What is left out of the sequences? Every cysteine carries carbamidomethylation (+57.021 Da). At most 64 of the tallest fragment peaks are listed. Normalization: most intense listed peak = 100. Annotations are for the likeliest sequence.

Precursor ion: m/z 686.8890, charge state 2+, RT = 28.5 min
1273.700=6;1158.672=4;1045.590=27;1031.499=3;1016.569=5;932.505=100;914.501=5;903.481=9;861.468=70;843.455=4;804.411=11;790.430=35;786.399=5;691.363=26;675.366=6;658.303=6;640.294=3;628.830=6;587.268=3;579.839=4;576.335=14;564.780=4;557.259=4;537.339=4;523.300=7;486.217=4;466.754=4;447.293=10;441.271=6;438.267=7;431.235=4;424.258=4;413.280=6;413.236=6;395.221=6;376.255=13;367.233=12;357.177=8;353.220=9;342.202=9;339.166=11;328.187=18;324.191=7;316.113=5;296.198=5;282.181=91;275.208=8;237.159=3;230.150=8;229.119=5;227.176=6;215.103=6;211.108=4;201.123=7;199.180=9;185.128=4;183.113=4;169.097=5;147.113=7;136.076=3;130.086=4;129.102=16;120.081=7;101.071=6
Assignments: 147.113 y1; 275.208 y2; 376.255 y3; 447.293 y4; 576.335 y5; 691.363 y6; 790.430 y7; 861.468 y8; 431.235 y8++; 932.505 y9; 466.754 y9++; 1045.590 y10; 523.300 y10++; 1158.672 y11; 579.839 y11++; 1273.700 y12; 215.103 b2; 328.187 b3; 441.271 b4; 129.102 y1-H2O; 130.086 y1-NH3; 843.455 y8-H2O; 914.501 y9-H2O; 185.128 internal-LA; 199.180 internal-LL-CO; 201.123 internal-S(fo)L-CO; 211.108 internal-S(fo)L-H2O; 227.176 internal-LL; 229.119 internal-S(fo)L; 230.150 internal-TK; 316.113 internal-DEA; 324.191 internal-S(fo)LL-H2O; 342.202 internal-S(fo)LL; 357.177 internal-AAVD; 413.236 internal-S(fo)LLA
ID: VS(fo)LLAAVDEATKK - moderate; alternatively (fo)-VSLLAAVDEATKK - very low

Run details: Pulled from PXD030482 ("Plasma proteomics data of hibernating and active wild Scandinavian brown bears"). Species sampled: Ursus arctos arctos. The proteins had been digested by trypsin. Mass spectrometer: Q Exactive HF. Fragmentation method: HCD.